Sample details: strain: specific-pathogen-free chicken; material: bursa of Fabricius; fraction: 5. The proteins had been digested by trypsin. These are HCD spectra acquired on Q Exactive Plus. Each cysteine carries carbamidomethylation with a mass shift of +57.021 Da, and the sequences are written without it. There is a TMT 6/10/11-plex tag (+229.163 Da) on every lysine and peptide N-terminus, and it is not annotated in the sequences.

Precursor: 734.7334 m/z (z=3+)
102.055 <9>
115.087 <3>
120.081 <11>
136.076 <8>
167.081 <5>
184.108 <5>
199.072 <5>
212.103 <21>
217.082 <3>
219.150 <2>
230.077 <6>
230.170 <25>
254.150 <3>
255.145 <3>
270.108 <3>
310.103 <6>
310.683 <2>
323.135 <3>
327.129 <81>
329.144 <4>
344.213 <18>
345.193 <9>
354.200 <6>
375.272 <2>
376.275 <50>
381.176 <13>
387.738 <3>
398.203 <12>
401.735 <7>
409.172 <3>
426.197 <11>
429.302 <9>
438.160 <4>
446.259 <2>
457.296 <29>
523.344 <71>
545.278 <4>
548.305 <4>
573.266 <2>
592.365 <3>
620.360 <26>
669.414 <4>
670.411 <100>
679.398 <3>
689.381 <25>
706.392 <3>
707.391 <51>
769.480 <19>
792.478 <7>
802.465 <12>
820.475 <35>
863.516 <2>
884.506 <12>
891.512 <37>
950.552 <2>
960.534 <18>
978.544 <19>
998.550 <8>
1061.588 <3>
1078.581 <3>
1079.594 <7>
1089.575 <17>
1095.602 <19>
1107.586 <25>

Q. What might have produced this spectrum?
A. NIYSLASEPNDVFFK
Probability correct: 99%

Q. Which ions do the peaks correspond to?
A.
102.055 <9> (imm(E))
115.087 <3> (?)
120.081 <11> (imm(F))
136.076 <8> (imm(Y))
167.081 <5> (?)
184.108 <5> (internal PN-CO)
199.072 <5> (internal SE-H2O)
212.103 <21> (internal PN)
217.082 <3> (internal SE)
219.150 <2> (?)
230.077 <6> (internal ND)
230.170 <25> (tag ion)
254.150 <3> (?)
255.145 <3> (?)
270.108 <3> (?)
310.103 <6> (?)
310.683 <2> (?)
323.135 <3> (?)
327.129 <81> (internal PND)
329.144 <4> (internal NDV)
344.213 <18> (b1)
345.193 <9> (?)
354.200 <6> (?)
375.272 <2> (?)
376.275 <50> (y1)
381.176 <13> (?)
387.738 <3> (?)
398.203 <12> (?)
401.735 <7> (?)
409.172 <3> (?)
426.197 <11> (internal PNDV)
429.302 <9> (a2)
438.160 <4> (?)
446.259 <2> (?)
457.296 <29> (b2)
523.344 <71> (y2)
545.278 <4> (?)
548.305 <4> (y7^2)
573.266 <2> (internal PNDVF)
592.365 <3> (a3)
620.360 <26> (b3)
669.414 <4> (?)
670.411 <100> (y3)
679.398 <3> (a4)
689.381 <25> (b4-H2O)
706.392 <3> (?)
707.391 <51> (b4)
769.480 <19> (y4)
792.478 <7> (a5)
802.465 <12> (b5-H2O)
820.475 <35> (b5)
863.516 <2> (a6)
884.506 <12> (y5)
891.512 <37> (b6)
950.552 <2> (a7)
960.534 <18> (b7-H2O)
978.544 <19> (b7)
998.550 <8> (y6)
1061.588 <3> (?)
1078.581 <3> (y7-NH3)
1079.594 <7> (a8)
1089.575 <17> (b8-H2O)
1095.602 <19> (y7)
1107.586 <25> (b8)

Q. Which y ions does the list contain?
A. y1, y2, y3, y4, y5, y6 and y7.

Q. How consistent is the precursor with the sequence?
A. Compared with the calculated m/z (734.7331), the error amounts to +0.4 ppm.

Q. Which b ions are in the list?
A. b1, b2, b3, b4, b5, b6, b7 and b8.